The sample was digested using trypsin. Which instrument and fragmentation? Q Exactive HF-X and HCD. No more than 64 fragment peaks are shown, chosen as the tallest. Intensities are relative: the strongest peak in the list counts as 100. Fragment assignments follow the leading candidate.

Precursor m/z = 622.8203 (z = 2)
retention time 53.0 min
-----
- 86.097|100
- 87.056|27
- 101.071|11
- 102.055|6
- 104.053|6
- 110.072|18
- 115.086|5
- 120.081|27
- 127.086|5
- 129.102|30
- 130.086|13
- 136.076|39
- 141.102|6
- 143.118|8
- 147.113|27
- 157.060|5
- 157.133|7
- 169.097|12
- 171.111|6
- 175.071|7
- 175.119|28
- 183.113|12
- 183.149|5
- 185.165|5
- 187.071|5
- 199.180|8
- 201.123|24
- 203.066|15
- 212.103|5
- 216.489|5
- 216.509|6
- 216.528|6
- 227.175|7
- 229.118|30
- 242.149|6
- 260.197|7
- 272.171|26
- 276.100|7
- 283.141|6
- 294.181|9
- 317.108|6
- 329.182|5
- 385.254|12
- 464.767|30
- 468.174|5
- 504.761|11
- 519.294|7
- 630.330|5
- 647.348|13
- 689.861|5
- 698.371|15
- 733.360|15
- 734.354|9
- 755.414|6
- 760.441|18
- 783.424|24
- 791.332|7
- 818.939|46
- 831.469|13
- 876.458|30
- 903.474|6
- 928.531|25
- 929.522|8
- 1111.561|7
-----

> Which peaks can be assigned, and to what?
L/I immonium at 86.097, N immonium at 87.056, Q immonium at 101.071, y1-18 at 129.102, y1-17 at 130.086, y1 at 147.113, a2 at 175.071, b2 at 203.066, y2 at 260.197, NPA internal at 283.141, b3 at 317.108, y8^2 at 464.767, b5-17 at 468.174, y4 at 519.294, y5-17 at 630.330, y5 at 647.348, y6 at 760.441, y7 at 831.469, y8 at 928.531

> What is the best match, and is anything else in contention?
SDNPAIQC[Carbamidomethyl]VLK (confidence 99%)

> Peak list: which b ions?
b2 and b3.

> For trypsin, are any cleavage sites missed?
Missed cleavages: none.

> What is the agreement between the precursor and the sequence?
Referenced to the computed m/z of 622.8188, the error is +2.4 ppm.

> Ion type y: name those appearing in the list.
y1, y2, y4, y5, y6, y7 and y8.